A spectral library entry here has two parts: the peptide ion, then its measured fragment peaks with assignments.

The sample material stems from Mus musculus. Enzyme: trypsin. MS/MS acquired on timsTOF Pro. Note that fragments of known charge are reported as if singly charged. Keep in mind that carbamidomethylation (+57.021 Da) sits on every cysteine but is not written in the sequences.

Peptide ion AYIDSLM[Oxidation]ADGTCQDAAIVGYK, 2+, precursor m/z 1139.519
367.197 7 y3
466.266 7 y4
550.247 2 b5
579.349 3 y5
650.387 2 y6
663.336 2 b6
810.369 3 b7
881.407 2 b8
996.430 2 b9
1124.544 2 y10
1141.994 1
1142.039 3
1142.517 1
1815.827 2 y17
2043.935 4 y19
2214.036 3
2260.023 5
2262.996 1
2278.034 100 precursor
How sure: high

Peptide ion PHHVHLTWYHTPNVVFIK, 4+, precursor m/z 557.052
227.176 8
356.181 10
372.175 11 b3
374.194 7 int. HHV
402.188 17
407.262 10 y3
408.749 24 y7++
410.239 15 int. PNVV
434.236 18
439.244 12
458.237 10
492.272 9
506.331 9 y4
510.255 15
535.295 10
552.328 25
580.323 53
608.302 18 b5
611.313 32
623.821 9
624.339 9
641.372 8
651.397 28
663.371 8
670.395 8
679.390 86
689.304 9
705.352 7 b11++
716.427 11
719.442 21 y6
738.421 8
740.336 9
741.351 8
774.378 49
797.888 8
804.419 9 b7-H2O
809.462 11
816.496 44 y7
837.470 21
838.460 16
851.415 11 b14-H2O++
865.469 54
873.524 7
887.462 32
895.484 19
900.436 9
962.509 8
980.520 8
1056.611 13
1095.608 22
1112.622 100
1125.584 10
1127.543 8
1171.575 7 b9
1282.649 10
1308.643 11 b10
1368.663 7
1523.725 9
1566.795 10
1603.763 9 b13-NH3
1620.769 11 b13
1621.781 23
1719.848 31 b14
2208.126 7
How sure: high

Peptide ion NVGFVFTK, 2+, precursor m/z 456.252
234.142 2
248.160 5 y2
251.168 2
262.139 3
271.139 4 b3
278.153 3
290.132 3
304.166 13 int. VGF
314.148 8
314.617 3
321.663 3
347.704 2
357.164 5
368.199 5
375.239 4
377.217 4 y3-H2O
395.227 17 y3
413.217 5
423.235 5
425.217 4
428.923 4
440.514 4
451.234 6 int. GFVF
468.243 3
474.282 7
494.296 10 y4
504.278 5
505.260 9
524.285 4
538.343 4
539.318 4
539.349 8
566.305 6
567.307 6
568.299 6
585.840 3
607.297 3
621.351 7
621.380 9
627.360 3
641.361 15 y5
643.330 3
652.402 3
663.347 6
680.376 5 y6-H2O
681.401 3
698.386 100 y6
699.341 30
715.409 2
735.435 3
738.375 2
762.426 4
797.460 5 y7
807.439 27
808.359 2
810.484 2
812.429 7
816.449 2
816.927 3
877.440 12
891.553 2
901.487 7
902.479 2
998.536 11
How sure: high

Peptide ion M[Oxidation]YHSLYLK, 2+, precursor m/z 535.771
225.097 3 int. HS
260.195 9 y2
283.110 13 a2
284.103 5
301.127 7 int. YH
311.108 3 b2
338.179 6 int. HSL
356.134 8
364.186 6 int. SLY
366.154 7
384.166 11 b3-CH4SO
398.145 6
416.153 5
423.259 18 y3
448.163 31 b3
453.186 7
454.173 8
471.199 9 b4-CH4SO
473.248 8
477.268 3 int. SLYL
501.243 25 int. YHSL
507.200 8
511.226 7
517.185 11 b4-H2O
549.244 6
566.273 10
567.258 9
584.281 16 b5-CH4SO
602.274 9
614.331 15
620.285 19 a5
623.374 53 y5
630.270 38 b5-H2O
648.279 43 b5
664.305 5
674.291 9
692.301 7
702.287 8
702.326 4
719.352 11
730.317 10
742.423 5 y6-H2O
743.423 5
747.344 25 b6-CH4SO
760.433 100 y6
783.347 26 a6
787.372 4
794.327 5
811.343 71 b6
833.417 4
843.399 4
860.428 7 b7-CH4SO
870.529 5
896.430 5 a7
923.496 25 y7
924.426 9 b7
933.479 23
961.480 11
971.497 7
979.507 4
989.508 27
1006.534 39
1057.474 4
1070.530 61 precursor
How sure: high

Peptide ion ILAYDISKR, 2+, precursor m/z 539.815
199.180 3 a2
227.174 5 b2
277.155 1
340.259 3
370.188 2
370.691 2
444.255 2 b8-NH3++
461.281 21 b4
483.274 2 y8++
559.281 2
576.309 37 b5
614.319 1
660.344 1
678.343 1
722.349 7
739.372 100
808.430 1
835.432 4 y7-NH3
852.455 80 y7
965.537 7 y8
1078.620 3 precursor
1263.656 1
1440.719 3
How sure: fairly high